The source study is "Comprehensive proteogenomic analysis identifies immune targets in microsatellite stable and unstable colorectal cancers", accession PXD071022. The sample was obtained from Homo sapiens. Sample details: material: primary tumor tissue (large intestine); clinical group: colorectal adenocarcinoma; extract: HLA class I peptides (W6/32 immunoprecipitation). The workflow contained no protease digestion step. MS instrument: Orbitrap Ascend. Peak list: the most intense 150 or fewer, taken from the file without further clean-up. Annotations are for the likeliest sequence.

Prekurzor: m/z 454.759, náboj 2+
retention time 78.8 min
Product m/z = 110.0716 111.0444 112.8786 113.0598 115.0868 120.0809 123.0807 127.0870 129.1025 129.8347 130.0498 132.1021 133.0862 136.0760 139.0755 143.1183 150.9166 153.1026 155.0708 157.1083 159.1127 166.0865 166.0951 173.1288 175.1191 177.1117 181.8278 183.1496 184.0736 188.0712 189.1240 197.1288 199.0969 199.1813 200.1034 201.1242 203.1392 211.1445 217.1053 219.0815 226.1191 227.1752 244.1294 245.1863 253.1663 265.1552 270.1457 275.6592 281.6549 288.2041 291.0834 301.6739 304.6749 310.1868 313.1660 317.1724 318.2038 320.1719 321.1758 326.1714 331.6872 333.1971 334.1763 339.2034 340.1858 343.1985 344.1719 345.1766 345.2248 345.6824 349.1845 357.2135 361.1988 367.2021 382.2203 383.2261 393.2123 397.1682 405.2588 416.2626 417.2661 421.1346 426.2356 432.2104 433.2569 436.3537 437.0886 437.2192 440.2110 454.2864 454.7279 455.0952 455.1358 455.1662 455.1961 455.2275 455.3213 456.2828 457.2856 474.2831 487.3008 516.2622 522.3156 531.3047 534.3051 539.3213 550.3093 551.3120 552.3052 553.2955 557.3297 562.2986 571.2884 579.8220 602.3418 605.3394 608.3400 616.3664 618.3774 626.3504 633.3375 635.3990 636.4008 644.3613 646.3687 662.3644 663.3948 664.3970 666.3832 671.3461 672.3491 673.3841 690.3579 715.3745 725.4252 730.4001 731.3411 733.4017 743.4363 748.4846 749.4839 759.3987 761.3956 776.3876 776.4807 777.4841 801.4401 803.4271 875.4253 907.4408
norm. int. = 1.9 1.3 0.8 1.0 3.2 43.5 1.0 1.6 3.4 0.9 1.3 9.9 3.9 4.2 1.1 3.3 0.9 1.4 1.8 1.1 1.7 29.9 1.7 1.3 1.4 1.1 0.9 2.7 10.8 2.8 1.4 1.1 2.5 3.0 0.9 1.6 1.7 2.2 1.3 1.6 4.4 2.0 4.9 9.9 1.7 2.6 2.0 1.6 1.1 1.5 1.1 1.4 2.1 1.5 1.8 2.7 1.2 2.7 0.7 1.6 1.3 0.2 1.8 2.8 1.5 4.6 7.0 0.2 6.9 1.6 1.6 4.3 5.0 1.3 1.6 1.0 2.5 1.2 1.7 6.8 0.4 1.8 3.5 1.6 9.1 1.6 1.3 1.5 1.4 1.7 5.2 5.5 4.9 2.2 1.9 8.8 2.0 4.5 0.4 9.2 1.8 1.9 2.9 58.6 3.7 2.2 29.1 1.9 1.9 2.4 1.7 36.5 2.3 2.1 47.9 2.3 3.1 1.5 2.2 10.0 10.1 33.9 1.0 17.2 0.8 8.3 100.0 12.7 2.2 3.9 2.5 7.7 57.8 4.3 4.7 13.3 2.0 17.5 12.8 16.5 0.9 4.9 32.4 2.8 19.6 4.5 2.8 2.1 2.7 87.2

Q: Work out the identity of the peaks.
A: 120.0809 [imm F], 166.0865 [y_1+], 644.3613 [b_6+], 743.4363 [b_7+], 626.3504 [b_6-H2O+], 244.1294 [b_2+], 725.4252 [b_7-H2O+], 226.1191 [b_2-H2O+], 357.2135 [b_3+], 339.2034 [b_3-H2O+], 265.1552 [y_2+], 539.3213 [b_5-H2O+], 552.3052 [y_5+], 334.1763 [y_3-H2O+], 557.3297 [b_5+], 340.1858 [b_3-NH3+], 616.3664 [a_6+]

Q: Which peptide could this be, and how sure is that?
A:
1) KDIVTSVF | 0.99
Probably co-isolated: RYLEAGAAGLRW, 3+, precursor 454.92. Ions: 320.1719 [b_2+], 361.1988 [y_2+], 433.2569 [b_3+], 474.2831 [y_3+], 531.3047 [y_4+], 562.2986 [b_4+], 602.3418 [y_5+], 633.3375 [b_5+], 690.3579 [b_6+], 730.4001 [y_7+], 761.3956 [b_7+], 801.4401 [y_8+]